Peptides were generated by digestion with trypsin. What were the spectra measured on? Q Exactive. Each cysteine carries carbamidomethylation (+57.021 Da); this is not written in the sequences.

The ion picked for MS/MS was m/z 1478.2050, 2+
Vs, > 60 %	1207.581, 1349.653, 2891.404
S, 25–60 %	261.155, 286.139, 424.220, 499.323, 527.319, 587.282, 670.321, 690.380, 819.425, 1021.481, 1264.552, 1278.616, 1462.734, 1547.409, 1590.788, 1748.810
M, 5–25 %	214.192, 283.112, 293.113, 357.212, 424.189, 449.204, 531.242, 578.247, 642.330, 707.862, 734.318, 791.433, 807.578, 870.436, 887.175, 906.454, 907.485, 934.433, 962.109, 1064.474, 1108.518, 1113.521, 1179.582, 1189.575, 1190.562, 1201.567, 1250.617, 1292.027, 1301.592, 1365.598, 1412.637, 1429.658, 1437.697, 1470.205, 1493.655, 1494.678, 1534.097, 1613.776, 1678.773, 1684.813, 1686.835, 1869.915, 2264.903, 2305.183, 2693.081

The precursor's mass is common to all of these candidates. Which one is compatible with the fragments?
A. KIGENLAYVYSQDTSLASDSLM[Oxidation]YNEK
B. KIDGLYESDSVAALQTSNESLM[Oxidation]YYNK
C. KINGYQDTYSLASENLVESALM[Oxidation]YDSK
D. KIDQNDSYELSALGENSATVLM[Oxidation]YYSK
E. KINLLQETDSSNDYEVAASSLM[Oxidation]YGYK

B, namely KIDGLYESDSVAALQTSNESLM[Oxidation]YYNK.

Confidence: 99%
Fragment matches: a2 (214.192) | y2 (261.155) | int(IDG) (286.139) | int(YE) (293.113) | b3 (357.212) | int(LM[Oxidation]Y) (424.189) | y3 (424.220) | int(DGLY) (449.204) | a5 (499.323) | b5 (527.319) | y4 (587.282) | y5-CH4SO (670.321) | b6 (690.380) | y5 (734.318) | a7 (791.433) | b7 (819.425) | y7-CH4SO (870.436) | b8 (906.454) | y7 (934.433) | b9 (1021.481) | b10 (1108.518) | y9-CH4SO (1113.521) | a11 (1179.582) | b11-H2O (1189.575) | b11-NH3 (1190.562) | b11 (1207.581) | a12 (1250.617) | y10 (1264.552) | b12 (1278.616) | y11-CH4SO (1301.592) | b13 (1349.653) | y11 (1365.598) | y12-CH4SO (1429.658) | b14 (1462.734) | y12 (1493.655) | b15 (1590.788) | y14-CH4SO (1613.776) | y15-CH4SO (1684.813) | y15 (1748.810)